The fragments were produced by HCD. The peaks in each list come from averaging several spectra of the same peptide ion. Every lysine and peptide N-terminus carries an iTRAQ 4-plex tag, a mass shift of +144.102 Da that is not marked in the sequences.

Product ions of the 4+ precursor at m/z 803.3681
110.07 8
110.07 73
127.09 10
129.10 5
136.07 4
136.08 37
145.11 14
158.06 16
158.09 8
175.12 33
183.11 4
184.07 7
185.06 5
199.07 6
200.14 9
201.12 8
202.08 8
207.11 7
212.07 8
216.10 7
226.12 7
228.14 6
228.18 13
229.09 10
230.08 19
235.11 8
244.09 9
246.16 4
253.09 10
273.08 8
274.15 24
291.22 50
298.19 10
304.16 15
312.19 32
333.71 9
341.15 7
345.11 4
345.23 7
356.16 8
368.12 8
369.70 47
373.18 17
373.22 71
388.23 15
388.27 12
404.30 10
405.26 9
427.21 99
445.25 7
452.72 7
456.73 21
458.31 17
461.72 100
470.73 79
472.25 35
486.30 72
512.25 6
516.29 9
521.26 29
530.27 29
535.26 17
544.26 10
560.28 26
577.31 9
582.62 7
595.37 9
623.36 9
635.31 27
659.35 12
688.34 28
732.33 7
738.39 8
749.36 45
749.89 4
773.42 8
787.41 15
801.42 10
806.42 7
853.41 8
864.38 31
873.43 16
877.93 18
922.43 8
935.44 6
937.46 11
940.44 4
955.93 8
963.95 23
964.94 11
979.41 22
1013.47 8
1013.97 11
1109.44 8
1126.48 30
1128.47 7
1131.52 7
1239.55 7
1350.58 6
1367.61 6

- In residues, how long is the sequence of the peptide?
  Number of residues: 24.

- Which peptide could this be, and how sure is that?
  - EVIHDDSFVGDKDQIFDDNYVS[+79.9663]ER (confidence 0.99)

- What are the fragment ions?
  b7-H2O^2 461.72, b6^2 427.21, b7^2 470.73, H immonium 110.07, b3 486.30, b2 373.22, b5^2 369.70, y6-H3PO4 749.36, Y immonium 136.08, y4-H3PO4 472.25, y1 175.12, b4^2 312.19, y7-H3PO4 864.38, y9-H3PO4 1126.48, y5-H3PO4 635.31, int(GDKD) 560.28, b1 274.15, y15-H3PO4^2 963.95, y8-H3PO4 979.41, int(DN) 230.08, y13-H3PO4^2 877.93, a3 458.31, y3-H3PO4 373.18, b8-H2O^2 535.26, b13^2 873.43, y2 304.16, int(DK) 388.23, cleaved tag 145.11, b14^2 937.46, b8^2 544.26, int(HD) 253.09, int(KDQ) 516.29, b4 623.36, int(DQ) 244.09, a4 595.37, b6 853.41, int(SF) 235.11, int(HDD) 368.12, b5 738.39, int(DN-CO) 202.08, y1-NH3 158.09, int(DQ-CO) 216.10, int(GDK) 445.25, b13^3 582.62, a2 345.23, int(SF-CO) 207.11, y14-H3PO4^2 935.44, int(DDN) 345.11, a1 246.16

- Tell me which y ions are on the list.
  y1 and y2.